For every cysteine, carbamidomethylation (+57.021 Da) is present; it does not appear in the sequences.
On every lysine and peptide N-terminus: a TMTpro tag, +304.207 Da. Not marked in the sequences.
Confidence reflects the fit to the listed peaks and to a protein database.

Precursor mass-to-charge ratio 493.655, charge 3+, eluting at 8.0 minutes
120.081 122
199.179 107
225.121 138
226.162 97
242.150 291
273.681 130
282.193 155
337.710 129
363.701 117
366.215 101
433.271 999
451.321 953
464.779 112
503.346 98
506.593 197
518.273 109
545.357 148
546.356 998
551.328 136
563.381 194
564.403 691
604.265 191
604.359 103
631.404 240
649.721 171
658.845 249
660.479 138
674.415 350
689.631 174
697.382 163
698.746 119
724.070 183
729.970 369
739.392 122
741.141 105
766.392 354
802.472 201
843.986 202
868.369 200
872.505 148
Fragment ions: 433.271 = b1; 546.356 = b2; 451.321 = y1; 564.403 = y2; 674.415 = b3; 242.150 = internal LQ; 802.472 = b4; 226.162 = y1²⁺
Candidate: QLQQLLK
How sure: tentative
Not ruled out: QLQQILK - tentative
These differ only by I and L, which have the same mass.
Precursor neutral mass: 1477.943 Da

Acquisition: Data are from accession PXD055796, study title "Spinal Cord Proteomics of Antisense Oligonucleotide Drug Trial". Sample origin: Homo sapiens. Sample details: run type: fraction series; material: spinal cord tissue; extract: high-pH reversed-phase peptide fraction; fraction: 23. The protein sample was treated with trypsin for digestion. The instrument was Orbitrap Astral, and the fragmentation method was HCD.